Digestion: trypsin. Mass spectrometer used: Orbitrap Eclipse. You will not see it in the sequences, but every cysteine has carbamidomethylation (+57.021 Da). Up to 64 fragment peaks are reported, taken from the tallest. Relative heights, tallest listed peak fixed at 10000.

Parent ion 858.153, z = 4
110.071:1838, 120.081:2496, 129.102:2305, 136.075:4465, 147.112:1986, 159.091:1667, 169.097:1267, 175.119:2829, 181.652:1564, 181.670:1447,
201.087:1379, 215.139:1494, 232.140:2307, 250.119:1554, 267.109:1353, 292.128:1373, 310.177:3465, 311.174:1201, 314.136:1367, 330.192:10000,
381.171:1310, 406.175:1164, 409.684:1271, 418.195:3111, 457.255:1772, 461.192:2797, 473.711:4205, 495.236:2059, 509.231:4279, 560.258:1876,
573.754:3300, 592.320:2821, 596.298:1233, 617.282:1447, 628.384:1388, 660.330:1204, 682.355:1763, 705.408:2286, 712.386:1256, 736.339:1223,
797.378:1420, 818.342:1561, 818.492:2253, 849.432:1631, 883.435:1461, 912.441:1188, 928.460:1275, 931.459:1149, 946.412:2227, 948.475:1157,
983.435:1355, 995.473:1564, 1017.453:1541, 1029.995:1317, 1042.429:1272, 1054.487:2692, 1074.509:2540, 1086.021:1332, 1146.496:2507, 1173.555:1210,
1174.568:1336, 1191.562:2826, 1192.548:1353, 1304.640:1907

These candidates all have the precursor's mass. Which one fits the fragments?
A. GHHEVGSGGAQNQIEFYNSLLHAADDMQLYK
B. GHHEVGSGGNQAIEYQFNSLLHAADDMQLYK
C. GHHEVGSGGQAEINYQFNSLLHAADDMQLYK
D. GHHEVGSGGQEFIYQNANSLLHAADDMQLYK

Candidate C. A count of matched b and y ions gives 17 for A, 15 for B, 22 for C and 16 for D.

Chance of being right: 0.98
Fragment assignments:
imm. Y: 136.075
b11++: 509.231
b10++: 473.711
y2+: 310.177
b12++: 573.754
y10+: 1191.562
b4+: 461.192
y9+: 1054.487
b12+: 1146.496
imm. F: 120.081
y1-H2O+: 129.102
b10+: 946.412
y1+: 147.112
y11+: 1304.640
b5+: 560.258
imm. H: 110.071
y5+: 682.355
b9+: 818.342
b11+: 1017.453
y15++: 883.435
b6+: 617.282
y6+: 797.378
int. AE: 201.087
int. YQ: 292.128
b3-H2O+: 314.136
y8+: 983.435
int. HE: 267.109
y10-H2O+ 13C: 1174.568
y18++: 1086.021
b8++: 381.171
b9++: 409.684
y10-H2O+: 1173.555
int. NYQ: 406.175